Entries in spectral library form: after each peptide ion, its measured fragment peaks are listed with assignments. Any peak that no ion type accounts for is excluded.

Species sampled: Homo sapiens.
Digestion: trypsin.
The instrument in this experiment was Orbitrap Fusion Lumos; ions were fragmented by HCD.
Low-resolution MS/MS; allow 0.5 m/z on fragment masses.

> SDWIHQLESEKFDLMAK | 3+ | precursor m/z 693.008
mass=158.99;height=814 [imm. W]
mass=175.07;height=202 [a2+ or y3++]
mass=203.08;height=155 [b2+]
mass=218.18;height=331 [y2+]
mass=389.17;height=461 [b3+]
mass=462.20;height=260 [y4+]
mass=502.23;height=134 [b4+]
mass=534.92;height=330 [y9++]
mass=577.20;height=249 [y5+]
mass=625.89;height=494 [y15+++]
mass=639.30;height=138 [b5+]
mass=687.26;height=274 [precursor-H2O+++]
mass=710.89;height=158 [y12-H2O++]
mass=724.31;height=430 [y6+]
mass=767.25;height=268 [b6+]
mass=779.50;height=166 [y13-H2O++]
mass=788.46;height=999 [y13++]
mass=808.46;height=204 [b13++]
mass=845.09;height=408 [y14++]
mass=852.38;height=209 [y7+]
mass=995.49;height=137 [y16++]
mass=1009.34;height=248 [b8+]
mass=1068.41;height=204 [y9+]
mass=1069.45;height=150 [y9+ iso1]
mass=1197.47;height=144 [y10+]
mass=1310.57;height=237 [y11+]
Estimated confidence: 0.99

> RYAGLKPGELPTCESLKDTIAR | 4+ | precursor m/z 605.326
mass=352.41;height=149 [y6++]
mass=393.99;height=170 [b7++]
mass=452.42;height=180 [y8++]
mass=460.32;height=163 [y4+]
mass=543.61;height=181 [b10++]
mass=561.33;height=476 [b5+]
mass=562.31;height=195 [b5+ iso1]
mass=575.19;height=515 [y5+]
mass=576.38;height=249 [y5+ iso1]
mass=577.55;height=999 [y16+++]
mass=601.06;height=508 [precursor-H2O++++]
mass=667.26;height=388 [y12++]
mass=689.41;height=570 [b6+]
mass=690.39;height=291 [b6+ iso1]
mass=703.38;height=266 [y6+]
mass=723.99;height=167 [y13++]
mass=788.58;height=130 [y14++]
mass=793.01;height=136 [b15-H2O++]
mass=802.05;height=236 [b15++]
mass=817.00;height=327 [y15++]
mass=865.65;height=546 [y16++]
mass=1333.62;height=201 [y12+]
mass=1334.61;height=131 [y12+ iso1]
Estimated confidence: 0.99